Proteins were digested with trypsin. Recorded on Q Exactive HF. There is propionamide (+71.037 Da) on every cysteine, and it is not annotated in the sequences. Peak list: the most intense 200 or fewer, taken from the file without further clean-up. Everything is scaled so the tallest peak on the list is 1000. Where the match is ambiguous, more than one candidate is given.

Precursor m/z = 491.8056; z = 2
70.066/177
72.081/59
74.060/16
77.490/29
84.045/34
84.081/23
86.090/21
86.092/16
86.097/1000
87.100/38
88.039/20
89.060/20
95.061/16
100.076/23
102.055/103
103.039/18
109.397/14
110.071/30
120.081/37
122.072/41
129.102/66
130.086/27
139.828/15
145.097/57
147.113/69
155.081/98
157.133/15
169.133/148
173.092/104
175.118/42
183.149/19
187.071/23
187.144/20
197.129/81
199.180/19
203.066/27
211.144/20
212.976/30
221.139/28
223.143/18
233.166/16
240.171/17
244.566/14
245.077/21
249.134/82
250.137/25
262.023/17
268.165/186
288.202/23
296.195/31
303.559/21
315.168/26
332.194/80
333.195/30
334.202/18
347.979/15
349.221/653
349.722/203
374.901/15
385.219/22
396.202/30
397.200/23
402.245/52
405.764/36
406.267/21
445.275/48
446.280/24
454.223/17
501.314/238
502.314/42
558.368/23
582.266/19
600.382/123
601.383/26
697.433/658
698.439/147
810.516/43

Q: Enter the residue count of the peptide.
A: 9 residues in total.

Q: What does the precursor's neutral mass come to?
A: 981.597 Da. Working: subtract the proton mass 1.00728 from the m/z, then multiply by 2.

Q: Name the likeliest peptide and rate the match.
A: ATLPVVNLR
Confidence: 99%
Other candidates: none close

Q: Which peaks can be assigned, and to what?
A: P immonium 70.066, V immonium 72.081, T immonium 74.060, L/I immonium 86.097, L/I immonium isotope 87.100, a2 145.097, b2-18 155.081, PV-28 internal 169.133, b2 173.092, y1 175.118, LP-28 internal 183.149, PV internal 197.129, LP internal 211.144, b3-18 268.165, y2 288.202, PVV internal 296.195, y6^2 349.221, y6^2 isotope 349.722, y3-17 385.219, y3 402.245, y7^2 405.764, y7^2 isotope 406.267, y4 501.314, y4 isotope 502.314, y5 600.382, y5 isotope 601.383, y6 697.433, y6 isotope 698.439, y7 810.516

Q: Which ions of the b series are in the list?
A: b2.

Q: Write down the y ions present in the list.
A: y1, y2, y3, y4, y5, y6 and y7.